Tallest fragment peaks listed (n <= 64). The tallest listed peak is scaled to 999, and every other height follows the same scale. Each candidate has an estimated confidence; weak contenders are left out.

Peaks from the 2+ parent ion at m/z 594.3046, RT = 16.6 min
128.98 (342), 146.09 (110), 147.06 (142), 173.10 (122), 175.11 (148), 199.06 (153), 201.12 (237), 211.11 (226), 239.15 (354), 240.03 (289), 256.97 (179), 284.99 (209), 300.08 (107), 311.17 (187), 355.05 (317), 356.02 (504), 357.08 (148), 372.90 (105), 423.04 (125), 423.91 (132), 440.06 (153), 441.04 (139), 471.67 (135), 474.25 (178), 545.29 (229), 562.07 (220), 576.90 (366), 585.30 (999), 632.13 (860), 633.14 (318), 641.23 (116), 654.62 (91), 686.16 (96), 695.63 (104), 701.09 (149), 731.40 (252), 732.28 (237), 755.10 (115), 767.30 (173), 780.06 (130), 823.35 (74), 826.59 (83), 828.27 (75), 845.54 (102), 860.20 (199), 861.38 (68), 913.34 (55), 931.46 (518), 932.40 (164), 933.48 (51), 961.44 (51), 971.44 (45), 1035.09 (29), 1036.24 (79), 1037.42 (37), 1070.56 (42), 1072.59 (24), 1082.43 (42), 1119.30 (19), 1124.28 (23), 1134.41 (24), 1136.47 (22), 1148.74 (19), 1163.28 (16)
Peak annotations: 175.11 y1+ +R, 474.25 y4+ +AVE, 545.29 y5+ +A, 632.13 y6+ +S, 731.40 y7+ +V, 931.46 y9+ +AE, 256.97 b2+ +QQ, 913.34 y9-H2O+, 239.15 b2-H2O+, 311.17 b3-NH3+, 767.30 b8-H2O+, 300.08 a3+, 585.30 parent-H2O++, 633.14 y6+ isotope, 932.40 y9+ isotope
Top candidate: QQAEVSAAVER [99%]
Chemical formula: C48H82N16O19; Error: +0.4 ppm; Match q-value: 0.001; Measured neutral mass: 1186.595 Da; Order taken from the database: A3-E4, A8-E10

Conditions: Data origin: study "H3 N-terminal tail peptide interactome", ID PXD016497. Sample organism: Xenopus laevis. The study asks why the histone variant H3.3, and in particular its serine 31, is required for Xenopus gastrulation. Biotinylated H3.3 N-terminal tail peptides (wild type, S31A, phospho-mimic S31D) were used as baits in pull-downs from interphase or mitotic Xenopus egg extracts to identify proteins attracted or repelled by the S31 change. Sample conditions: material: egg extract; extract: biotinylated H3.3 N-terminal tail peptide pull-down, streptavidin beads. Proteolytic enzyme: trypsin. Note that the data were acquired on Orbitrap Fusion with HCD fragmentation. The fragment scans are low resolution (about ±0.5 m/z).